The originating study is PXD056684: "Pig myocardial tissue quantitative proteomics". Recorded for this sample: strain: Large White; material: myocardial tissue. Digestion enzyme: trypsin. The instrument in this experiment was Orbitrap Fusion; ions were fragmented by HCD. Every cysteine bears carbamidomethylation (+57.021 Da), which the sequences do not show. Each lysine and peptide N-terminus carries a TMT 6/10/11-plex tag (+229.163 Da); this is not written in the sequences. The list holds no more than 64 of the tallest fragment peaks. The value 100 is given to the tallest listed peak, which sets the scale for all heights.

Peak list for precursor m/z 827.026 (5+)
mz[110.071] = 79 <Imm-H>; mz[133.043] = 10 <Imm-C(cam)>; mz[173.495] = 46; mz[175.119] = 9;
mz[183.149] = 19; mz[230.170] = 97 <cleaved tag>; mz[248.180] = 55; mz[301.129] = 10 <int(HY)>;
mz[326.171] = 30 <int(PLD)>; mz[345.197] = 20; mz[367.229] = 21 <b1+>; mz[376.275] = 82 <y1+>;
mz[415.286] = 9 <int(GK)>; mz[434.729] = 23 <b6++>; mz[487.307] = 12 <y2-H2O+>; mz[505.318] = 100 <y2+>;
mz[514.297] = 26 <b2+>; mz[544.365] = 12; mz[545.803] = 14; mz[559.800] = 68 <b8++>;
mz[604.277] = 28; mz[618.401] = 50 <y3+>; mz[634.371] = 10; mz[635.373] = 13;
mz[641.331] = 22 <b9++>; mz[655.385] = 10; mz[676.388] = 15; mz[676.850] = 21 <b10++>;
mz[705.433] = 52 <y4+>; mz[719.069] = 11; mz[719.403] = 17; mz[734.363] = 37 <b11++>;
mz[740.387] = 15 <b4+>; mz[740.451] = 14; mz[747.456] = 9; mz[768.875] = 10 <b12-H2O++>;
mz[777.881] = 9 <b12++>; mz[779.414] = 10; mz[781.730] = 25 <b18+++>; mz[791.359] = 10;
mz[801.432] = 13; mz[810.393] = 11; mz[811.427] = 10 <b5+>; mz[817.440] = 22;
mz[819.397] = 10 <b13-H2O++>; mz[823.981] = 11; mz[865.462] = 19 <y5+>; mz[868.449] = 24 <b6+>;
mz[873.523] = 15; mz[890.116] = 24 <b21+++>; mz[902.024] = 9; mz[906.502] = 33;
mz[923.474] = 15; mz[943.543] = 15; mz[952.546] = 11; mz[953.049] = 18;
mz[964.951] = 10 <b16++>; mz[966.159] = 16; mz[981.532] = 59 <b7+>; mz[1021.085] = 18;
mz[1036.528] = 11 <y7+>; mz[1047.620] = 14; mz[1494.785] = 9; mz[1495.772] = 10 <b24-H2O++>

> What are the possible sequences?
HFPEAGIHYADSTTGDGKPLDVQLSGNCSLEK
ID confidence: almost certain
Also possible: -

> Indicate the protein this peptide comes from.
NADH dehydrogenase [ubiquinone] 1 alpha subcomplex subunit 10, mitochondrial (NDUFA10, A0A8D2BUJ8), residues 87 to 118 (shared; other genes: 8).

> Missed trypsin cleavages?
None present.

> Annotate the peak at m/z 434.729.
m/z 434.729 is assigned as b6++, that is, the first 6 residues (HFPEAG), charge 2+.